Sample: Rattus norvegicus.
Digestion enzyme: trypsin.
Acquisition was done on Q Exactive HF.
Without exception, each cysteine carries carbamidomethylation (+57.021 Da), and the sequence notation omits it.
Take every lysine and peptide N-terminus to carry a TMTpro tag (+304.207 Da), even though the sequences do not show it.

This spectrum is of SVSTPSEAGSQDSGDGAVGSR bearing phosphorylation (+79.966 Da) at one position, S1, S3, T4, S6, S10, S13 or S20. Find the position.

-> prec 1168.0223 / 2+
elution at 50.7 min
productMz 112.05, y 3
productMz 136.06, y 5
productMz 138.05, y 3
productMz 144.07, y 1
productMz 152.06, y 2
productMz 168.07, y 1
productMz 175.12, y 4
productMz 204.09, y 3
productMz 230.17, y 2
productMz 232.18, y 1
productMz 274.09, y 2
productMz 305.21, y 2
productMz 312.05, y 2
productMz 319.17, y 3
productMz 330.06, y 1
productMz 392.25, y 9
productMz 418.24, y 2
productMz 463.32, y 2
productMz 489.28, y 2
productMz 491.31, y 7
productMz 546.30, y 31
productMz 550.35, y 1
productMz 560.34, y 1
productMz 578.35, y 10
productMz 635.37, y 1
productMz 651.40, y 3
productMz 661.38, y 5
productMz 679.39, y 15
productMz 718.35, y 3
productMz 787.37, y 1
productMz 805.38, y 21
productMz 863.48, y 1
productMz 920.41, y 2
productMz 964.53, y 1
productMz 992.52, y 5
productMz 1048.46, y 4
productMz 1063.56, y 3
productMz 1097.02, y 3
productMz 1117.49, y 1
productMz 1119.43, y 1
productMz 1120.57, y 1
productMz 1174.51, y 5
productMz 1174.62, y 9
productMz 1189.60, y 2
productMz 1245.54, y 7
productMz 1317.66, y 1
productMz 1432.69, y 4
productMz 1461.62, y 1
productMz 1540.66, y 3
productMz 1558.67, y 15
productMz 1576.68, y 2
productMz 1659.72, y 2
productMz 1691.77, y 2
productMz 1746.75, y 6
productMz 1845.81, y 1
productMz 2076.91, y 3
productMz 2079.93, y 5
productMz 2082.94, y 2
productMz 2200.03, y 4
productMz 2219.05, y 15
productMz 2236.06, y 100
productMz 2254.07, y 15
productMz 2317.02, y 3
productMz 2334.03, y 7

With the modification on S10 there is a fit to y9 at 805.38, y10 at 920.41 and y11 at 1048.46; with it on S13 there is not. Ion(s) b6 at 863.48, b7 at 992.52 and b8 at 1063.56: match for S10, no match for S6. On the basis of b4 at 679.39, b7 at 992.52 and b8 at 1063.56, the site that fits is S10, not T4. Site: S10. Peptide: SVSTPSEAGS(ph)QDSGDGAVGSR.

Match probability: 99%
Peak identities:
175.12 → y1
319.17 → y3
418.24 → y4
489.28 → y5
546.30 → y6
718.35 → y8
805.38 → y9
920.41 → y10
1048.46 → y11
392.25 → b1
491.31 → b2
578.35 → b3
679.39 → b4
863.48 → b6
992.52 → b7
1063.56 → b8
1120.57 → b9
787.37 → y9-H2O
1117.49 → y12-H3PO4
1174.51 → y13-H3PO4
1245.54 → y14-H3PO4
1461.62 → y16-H3PO4
1558.67 → y17-H3PO4
1659.72 → y18-H3PO4
1746.75 → y19-H3PO4
1845.81 → y20-H3PO4
560.34 → b3-H2O
661.38 → b4-H2O
1189.60 → b10-H3PO4
1317.66 → b11-H3PO4
1432.69 → b12-H3PO4
1691.77 → b15-H3PO4
463.32 → a2
550.35 → a3
651.40 → a4
964.53 → a7
305.21 → cleaved tag